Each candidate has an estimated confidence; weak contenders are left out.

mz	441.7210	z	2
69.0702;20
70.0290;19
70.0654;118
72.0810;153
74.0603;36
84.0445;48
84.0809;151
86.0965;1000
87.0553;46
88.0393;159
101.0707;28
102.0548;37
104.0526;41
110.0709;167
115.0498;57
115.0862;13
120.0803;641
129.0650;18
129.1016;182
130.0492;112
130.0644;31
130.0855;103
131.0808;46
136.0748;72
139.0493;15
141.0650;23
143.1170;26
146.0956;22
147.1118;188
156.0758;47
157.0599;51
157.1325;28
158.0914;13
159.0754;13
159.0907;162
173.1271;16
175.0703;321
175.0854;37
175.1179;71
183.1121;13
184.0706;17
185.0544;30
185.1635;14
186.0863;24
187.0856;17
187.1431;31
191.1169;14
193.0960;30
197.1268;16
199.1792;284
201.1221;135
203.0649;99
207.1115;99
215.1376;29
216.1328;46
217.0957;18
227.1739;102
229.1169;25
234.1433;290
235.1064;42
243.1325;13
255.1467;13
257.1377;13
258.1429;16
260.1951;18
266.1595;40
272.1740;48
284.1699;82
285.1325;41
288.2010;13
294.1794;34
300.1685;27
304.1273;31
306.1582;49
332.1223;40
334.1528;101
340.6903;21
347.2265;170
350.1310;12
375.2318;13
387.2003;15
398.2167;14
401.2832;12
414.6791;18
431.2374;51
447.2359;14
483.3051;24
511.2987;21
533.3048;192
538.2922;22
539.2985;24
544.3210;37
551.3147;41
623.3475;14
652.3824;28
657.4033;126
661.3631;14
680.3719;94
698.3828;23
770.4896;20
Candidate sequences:
1) DSFWLSK (prob. 0.99)
Modifications: none; Molecular formula: C42H59N9O12; Theoretical neutral mass: 881.4283 Da; Bonds covered: 5 of 6; Species: Sparus aurata; Neutral mass: 881.427 Da
Explained peaks: Imm-K-NH3 at 84.0809 | Imm-L/I at 86.0965 | a1 at 88.0393 | Imm-F at 120.0803 | y1-H2O at 129.1016 | y1-NH3 at 130.0855 | y1 at 147.1118 | Imm-W at 159.0907 | int LS-CO at 173.1271 | a2 at 175.0703 | int LS-H2O at 183.1121 | b2-H2O at 185.0544 | int LS at 201.1221 | b2 at 203.0649 | int SF-CO at 207.1115 | y2-H2O at 216.1328 | int SF-H2O at 217.0957 | y2 at 234.1433 | int SF at 235.1064 | int WL-CO at 272.1740 | int WL at 300.1685 | int FW-CO at 306.1582 | b3-H2O at 332.1223 | int FW at 334.1528 | y5²⁺ at 340.6903 | y3 at 347.2265 | b3 at 350.1310 | int WLS at 387.2003 | int FWL at 447.2359 | y4 at 533.3048 | y5 at 680.3719

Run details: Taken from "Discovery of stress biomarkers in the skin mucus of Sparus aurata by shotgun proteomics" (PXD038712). Sample organism: Sparus aurata. Experimental condition: material: skin mucus; treatment: hypoxia. Digestion was done with trypsin. Mass spectrometer used: Q Exactive.